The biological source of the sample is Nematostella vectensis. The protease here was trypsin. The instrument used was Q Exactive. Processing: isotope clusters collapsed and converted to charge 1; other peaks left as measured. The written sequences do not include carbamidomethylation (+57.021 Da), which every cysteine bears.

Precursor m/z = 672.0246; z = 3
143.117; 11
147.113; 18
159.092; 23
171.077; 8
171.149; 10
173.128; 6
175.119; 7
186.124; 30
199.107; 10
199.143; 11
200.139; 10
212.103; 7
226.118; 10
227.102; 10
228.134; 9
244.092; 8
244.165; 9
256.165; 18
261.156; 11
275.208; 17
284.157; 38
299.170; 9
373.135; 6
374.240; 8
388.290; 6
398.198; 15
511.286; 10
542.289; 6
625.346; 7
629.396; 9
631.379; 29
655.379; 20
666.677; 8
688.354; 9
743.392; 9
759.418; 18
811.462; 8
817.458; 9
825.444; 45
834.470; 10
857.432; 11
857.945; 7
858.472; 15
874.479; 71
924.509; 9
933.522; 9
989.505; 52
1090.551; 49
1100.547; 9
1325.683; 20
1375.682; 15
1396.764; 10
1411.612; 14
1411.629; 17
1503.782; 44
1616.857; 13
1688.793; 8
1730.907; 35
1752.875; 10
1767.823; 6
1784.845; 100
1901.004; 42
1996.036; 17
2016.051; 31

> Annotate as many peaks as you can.
147.113  y_1 +K
275.208  y_2 +K
388.290  y_3 +I
631.379  y_5 +NE
817.458  y_6 +W
874.479  y_7 +G
989.505  y_8 +D
1090.551  y_9 +T
1375.682  y_12 +GEV
688.354  y_12 2+
1503.782  y_13 +K
1616.857  y_14 +I
1730.907  y_15 +N
1901.004  y_17 +GL
171.077  b_2 +[+42.0106]-AG
284.157  b_3 +L
398.198  b_4 +N
511.286  b_5 +I
825.444  b_8 +KGE
924.509  b_9 +V
743.392  y_13-H2O 2+
857.432  y_15-NH3 2+
256.165  a_3
186.124  int KG
200.139  int LN-CO
228.134  int LN
244.092  int NE
159.092  imm. W

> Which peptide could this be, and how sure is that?
[+42.0106]-AGLNIKGEVTDGWNEIKK, 99%

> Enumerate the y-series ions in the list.
y1, y2, y3, y5, y6, y7, y8, y9, y12, y13, y14, y15 and y17.